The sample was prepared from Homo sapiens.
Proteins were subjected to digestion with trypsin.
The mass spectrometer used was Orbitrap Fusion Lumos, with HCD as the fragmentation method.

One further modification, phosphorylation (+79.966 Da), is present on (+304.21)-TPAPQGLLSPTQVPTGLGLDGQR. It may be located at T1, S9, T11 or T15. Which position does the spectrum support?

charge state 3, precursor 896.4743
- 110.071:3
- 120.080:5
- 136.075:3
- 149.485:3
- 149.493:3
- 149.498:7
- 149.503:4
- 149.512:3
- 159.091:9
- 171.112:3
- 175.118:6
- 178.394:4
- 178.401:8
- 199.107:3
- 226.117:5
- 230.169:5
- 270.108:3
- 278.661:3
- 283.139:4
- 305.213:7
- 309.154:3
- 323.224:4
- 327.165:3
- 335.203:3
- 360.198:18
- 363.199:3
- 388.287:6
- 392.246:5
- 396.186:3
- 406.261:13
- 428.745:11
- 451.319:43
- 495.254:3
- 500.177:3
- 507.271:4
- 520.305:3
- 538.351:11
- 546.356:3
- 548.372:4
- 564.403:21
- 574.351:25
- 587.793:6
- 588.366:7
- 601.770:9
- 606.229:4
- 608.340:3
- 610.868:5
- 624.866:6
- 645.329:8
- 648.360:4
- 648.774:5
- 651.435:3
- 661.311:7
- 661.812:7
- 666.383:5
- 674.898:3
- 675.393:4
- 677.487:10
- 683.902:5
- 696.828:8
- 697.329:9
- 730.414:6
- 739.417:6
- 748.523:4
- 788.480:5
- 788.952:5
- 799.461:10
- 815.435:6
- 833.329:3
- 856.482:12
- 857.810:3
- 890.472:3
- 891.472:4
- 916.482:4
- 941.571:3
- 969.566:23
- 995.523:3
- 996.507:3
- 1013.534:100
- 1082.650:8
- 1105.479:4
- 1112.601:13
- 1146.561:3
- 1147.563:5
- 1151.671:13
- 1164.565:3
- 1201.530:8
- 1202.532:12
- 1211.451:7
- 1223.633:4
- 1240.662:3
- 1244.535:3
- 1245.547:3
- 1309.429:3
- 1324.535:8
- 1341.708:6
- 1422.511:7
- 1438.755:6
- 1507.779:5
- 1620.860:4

Looking at y13 at 1341.708 and y14 at 1438.755, the match is with S9, not with T11. S9 accounts for y10 at 1013.534, y11 at 1112.601 and y14 at 1438.755, which T15 cannot do. The assignment to S9 agrees with b1 at 406.261, b3 at 574.351 and b7 at 969.566, while the assignment to T1 does not. The site is S9, and the peptide is written (+304.21)-TPAPQGLLS(+79.97)PTQVPTGLGLDGQR.

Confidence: very high
Ion assignments:
| m/z | ion |
|---|---|
| 1013.53 | y10 |
| 574.35 | b3 |
| 969.57 | b7 |
| 360.20 | y3 |
| 1151.67 | b9-98 |
| 1112.60 | y11 |
| 406.26 | b1 |
| 856.48 | b6 |
| 799.46 | b5 |
| 645.33 | y6 |
| 1082.65 | b8 |
| 305.21 | cleaved tag |
| 1438.76 | y14 |
| 175.12 | y1 |
| 815.44 | y8 |
| 1341.71 | y13 |
| 226.12 | int(PQ) |
| 1507.78 | y15-98 |
| 1620.86 | y16-98 |
| 916.48 | y9 |
| 283.14 | int(PQG) |
| 507.27 | y10(2+) |
| 1223.63 | y12-17 |
| 327.17 | int(PTQ) |
| 995.52 | y10-18 |
| 309.15 | int(PTQ-18) |
| 1240.66 | y12 |
| 996.51 | y10-17 |
| 546.36 | a3 |
| 171.11 | int(GL) |
| 199.11 | int(PT) |
| 890.47 | p-18(3+) |
| 941.57 | a7 |